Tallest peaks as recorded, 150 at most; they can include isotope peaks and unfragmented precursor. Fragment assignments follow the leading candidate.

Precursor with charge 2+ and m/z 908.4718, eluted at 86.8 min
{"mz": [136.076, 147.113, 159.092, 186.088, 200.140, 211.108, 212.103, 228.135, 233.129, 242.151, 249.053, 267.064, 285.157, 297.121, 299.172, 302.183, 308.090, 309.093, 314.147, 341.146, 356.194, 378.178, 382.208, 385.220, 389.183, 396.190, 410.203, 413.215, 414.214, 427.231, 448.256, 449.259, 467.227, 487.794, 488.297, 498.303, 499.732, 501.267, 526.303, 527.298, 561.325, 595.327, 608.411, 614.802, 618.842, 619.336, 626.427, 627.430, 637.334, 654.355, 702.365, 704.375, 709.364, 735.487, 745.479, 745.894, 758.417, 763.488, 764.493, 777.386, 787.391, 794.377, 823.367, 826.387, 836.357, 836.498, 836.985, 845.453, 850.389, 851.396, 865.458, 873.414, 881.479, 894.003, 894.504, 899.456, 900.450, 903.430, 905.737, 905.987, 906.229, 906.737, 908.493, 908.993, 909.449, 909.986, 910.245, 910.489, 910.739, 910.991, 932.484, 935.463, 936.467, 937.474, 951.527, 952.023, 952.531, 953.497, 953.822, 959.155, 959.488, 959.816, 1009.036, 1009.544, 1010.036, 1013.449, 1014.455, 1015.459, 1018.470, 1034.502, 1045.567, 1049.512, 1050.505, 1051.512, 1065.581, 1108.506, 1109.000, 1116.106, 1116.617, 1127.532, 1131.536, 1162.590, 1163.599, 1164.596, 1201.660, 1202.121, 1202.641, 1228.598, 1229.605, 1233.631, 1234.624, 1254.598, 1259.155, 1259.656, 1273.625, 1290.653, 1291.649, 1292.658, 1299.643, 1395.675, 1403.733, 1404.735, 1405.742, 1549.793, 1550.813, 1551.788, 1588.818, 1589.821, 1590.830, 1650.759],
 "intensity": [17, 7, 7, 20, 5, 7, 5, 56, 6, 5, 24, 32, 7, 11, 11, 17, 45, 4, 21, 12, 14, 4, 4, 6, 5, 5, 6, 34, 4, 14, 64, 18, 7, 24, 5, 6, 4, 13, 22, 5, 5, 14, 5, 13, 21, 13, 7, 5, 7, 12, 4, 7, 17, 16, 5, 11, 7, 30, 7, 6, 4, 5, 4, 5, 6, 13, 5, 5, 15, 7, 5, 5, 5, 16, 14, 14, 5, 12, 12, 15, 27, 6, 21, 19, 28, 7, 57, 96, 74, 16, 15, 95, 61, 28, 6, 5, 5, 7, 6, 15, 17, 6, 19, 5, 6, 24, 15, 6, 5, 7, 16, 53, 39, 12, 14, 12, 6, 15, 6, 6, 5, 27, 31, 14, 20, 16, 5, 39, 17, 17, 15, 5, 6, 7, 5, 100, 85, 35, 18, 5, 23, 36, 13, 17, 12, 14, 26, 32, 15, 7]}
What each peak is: 1290.653 (y12); 935.463 (y8); 1291.649 (y12 13C); 448.256 (y4); 936.467 (y8 13C); 228.135 (b2); 1049.512 (y9); 1404.735 (y13 13C); 1292.658 (y12 13C2); 413.215 (b4); 1589.821 (y15 13C); 1163.599 (y10 13C); 937.474 (y8 13C2); 1162.590 (y10); 1588.818 (y15); 1403.733 (y13); 526.303 (b5); 314.147 (QGQ internal); 449.259 (y4 13C); 709.364 (y6); 1233.631 (y11); 1590.830 (y15 13C2); 1234.624 (y11 13C); 1164.596 (y10 13C2); 427.231 (QGQI internal); 595.327 (y5); 356.194 (GQIG internal); 1405.742 (y13 13C2); 654.355 (b7); 341.146 (NPE internal); 299.172 (GQI internal); 147.113 (y1); 211.108 (b2-NH3); 285.157 (b3); 637.334 (b7-NH3); 385.220 (a4); 498.303 (a5); 881.479 (b9); 200.140 (a2); 1273.625 (y12-NH3); 396.190 (b4-NH3); 242.151 (IGA internal); 414.214 (b4 13C); 702.365 (y13++)
Top candidate: VQGQIGALNPENFPGFK (99%)
Theoretical neutral mass: 1814.9315 Da | Mass error: -1.4 ppm | Matched intensity: 43% | Bond coverage: 12 of 16 | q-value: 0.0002 | Protein match: ML domain-containing protein, putative (8054086, B7PL51) | Location: 107-123 | Organism: Ixodes scapularis | Residues whose order the peaks leave open: V1-Q2, P10-E11, P14-F16

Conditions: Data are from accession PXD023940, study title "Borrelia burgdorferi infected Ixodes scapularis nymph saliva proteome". Sample conditions: organism: Ixodes scapularis; material: saliva. Proteins were digested with trypsin. The measurements were made on Q Exactive.